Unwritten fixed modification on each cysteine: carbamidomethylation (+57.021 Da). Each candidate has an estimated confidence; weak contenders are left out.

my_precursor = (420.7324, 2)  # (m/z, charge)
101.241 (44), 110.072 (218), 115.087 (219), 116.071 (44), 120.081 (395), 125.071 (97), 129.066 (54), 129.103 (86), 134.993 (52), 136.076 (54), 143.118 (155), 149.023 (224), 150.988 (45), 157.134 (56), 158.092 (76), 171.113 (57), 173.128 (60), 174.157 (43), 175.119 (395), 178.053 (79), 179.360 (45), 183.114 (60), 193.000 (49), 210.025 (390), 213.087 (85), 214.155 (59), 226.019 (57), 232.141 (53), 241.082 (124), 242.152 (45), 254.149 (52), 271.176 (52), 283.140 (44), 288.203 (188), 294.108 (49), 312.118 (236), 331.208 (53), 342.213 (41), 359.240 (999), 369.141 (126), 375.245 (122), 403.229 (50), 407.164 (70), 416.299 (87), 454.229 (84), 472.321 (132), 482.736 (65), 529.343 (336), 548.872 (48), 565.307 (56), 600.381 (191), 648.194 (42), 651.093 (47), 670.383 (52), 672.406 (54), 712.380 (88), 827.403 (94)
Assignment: [-17.0265]-QEAGIALR (0.99)
Mods: cyclisation to pyroglutamate on the N-terminus; Calculated monoisotopic mass: 839.4501 Da; Error: +0.2 ppm; Matched intensity: 48%; Bond coverage: 6 of 7; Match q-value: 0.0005; Neutral mass: 839.450 Da; Order taken from the database: Q1-E2
Explained peaks: {"y3": 359.240, "y1": 175.119, "y5": 529.343, "b3": 312.118, "y6": 600.381, "y2": 288.203, "internal GI-28": 143.118, "y4": 472.321, "b4": 369.141, "b2": 241.082, "a2": 213.087, "y1-17": 158.092, "internal GI": 171.113, "internal AG": 129.066, "y2-17": 271.176, "b3-18": 294.108, "y3-17": 342.213}

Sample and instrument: Digest: trypsin.